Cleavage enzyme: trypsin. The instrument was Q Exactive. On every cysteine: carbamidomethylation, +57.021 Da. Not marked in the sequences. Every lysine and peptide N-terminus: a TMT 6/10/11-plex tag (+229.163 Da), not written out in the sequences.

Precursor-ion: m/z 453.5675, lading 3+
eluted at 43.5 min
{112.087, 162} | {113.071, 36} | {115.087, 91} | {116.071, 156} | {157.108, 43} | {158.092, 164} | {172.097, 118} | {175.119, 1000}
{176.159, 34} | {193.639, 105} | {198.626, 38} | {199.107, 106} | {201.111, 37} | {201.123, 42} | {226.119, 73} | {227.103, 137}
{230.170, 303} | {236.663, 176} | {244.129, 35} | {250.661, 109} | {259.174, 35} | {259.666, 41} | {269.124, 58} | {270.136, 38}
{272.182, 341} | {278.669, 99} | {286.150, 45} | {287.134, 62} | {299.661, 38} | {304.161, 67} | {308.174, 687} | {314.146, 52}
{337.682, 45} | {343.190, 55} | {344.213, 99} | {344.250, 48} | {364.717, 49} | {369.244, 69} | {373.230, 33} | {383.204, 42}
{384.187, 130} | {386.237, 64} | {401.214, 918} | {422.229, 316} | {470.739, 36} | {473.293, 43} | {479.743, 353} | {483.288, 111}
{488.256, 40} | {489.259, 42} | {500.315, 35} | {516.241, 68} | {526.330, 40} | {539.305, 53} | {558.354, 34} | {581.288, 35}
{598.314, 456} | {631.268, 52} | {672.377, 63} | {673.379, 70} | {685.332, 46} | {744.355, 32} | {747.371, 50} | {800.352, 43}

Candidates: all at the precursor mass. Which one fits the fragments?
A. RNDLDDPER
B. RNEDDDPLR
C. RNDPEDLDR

Answer: A
Series b and y, matched ions: 14 for A, 4 for B and 6 for C.

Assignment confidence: very strong, 99%
Peaks accounted for: 175.119: y1 | 304.161: y2 | 401.214: y3 | 201.111: y3++ | 516.241: y4 | 631.268: y5 | 744.355: y6 | 193.639: b1++ | 500.315: b2 | 250.661: b2++ | 308.174: b3++ | 364.717: b4++ | 422.229: b5++ | 479.743: b6++ | 157.108: y1-H2O | 158.092: y1-NH3 | 286.150: y2-H2O | 287.134: y2-NH3 | 383.204: y3-H2O | 384.187: y3-NH3 | 483.288: b2-NH3 | 598.314: b3-NH3 | 299.661: b3-NH3++ | 470.739: b6-H2O++ | 199.107: int. PE-CO | 227.103: int. PE | 112.087: imm. R-NH3 | 230.170: whole tag